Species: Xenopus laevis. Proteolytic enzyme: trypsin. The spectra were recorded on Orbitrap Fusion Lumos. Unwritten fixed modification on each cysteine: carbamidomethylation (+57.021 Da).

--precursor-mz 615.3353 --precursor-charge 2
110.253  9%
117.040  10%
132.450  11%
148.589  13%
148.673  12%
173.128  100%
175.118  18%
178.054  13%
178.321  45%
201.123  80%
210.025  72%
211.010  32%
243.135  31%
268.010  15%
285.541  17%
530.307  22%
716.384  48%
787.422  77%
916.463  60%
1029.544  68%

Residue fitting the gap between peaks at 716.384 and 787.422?
The two peaks differ by 71.038; this matches alanine (A), residue mass 71.037.

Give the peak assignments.
y1 175.118, y4 530.307, y5 716.384, y6 787.422, y7 916.463, y8 1029.544, b2 201.123, a2 173.128, internal LE 243.135

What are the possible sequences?
SILEAWNLQR
How sure: 0.99
Close rivals: -